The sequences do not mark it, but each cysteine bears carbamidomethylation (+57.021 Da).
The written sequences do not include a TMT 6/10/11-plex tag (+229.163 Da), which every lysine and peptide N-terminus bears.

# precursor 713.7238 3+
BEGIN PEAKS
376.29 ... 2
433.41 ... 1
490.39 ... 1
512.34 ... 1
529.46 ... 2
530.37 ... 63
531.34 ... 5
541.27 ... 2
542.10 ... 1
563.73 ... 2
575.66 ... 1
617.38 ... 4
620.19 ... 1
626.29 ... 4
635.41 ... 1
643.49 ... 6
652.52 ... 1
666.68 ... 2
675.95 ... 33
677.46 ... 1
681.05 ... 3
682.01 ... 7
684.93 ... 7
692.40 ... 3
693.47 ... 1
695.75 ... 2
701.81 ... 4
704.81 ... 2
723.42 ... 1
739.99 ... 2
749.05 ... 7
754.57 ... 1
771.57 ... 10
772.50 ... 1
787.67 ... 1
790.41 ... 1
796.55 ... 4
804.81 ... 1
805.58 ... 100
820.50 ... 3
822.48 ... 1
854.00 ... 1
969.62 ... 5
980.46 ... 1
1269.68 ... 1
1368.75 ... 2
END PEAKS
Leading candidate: M[+15.9949]LSSGVCTSTVQLPGK, 0.99
PTMs: oxidation on M1
Elemental formula: C85[13C]8H161N21[15N]2O29S2
Explained intensity: 78%
Bond coverage: 5 of 15
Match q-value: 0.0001
From protein: Retinol dehydrogenase 11 (RDH11, Q8TC12)
Residues the ladder does not order: M1-V6, C7-T10, P14-K16
Ion assignments:
- y3, 530.37
- y3 13C, 531.34
- y4, 643.49
- b11-H2O^2, 675.95
- b11^2, 684.93
- b12^2, 749.05
- y5, 771.57
- y5 13C, 772.50
- b13-H2O^2, 796.55
- b13^2, 805.58
- b6, 820.50
- b10, 1269.68
- b11, 1368.75

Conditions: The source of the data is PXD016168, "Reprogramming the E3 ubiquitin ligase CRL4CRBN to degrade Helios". The sample was prepared from Homo sapiens. Sample details: run type: fraction series; strain: Jurkat; material: cells; health: T-cell acute lymphoblastic leukemia cell line; time: 4 hours; tmt channels: vehicle (DMSO) x3, ALV1 1 µM, ALV2 1 µM; fraction: 8. Proteolytic enzyme: trypsin. Fragment spectra were generated by CID and measured on Orbitrap Fusion Lumos. Fragment masses are of low resolution, good to about 0.5 m/z.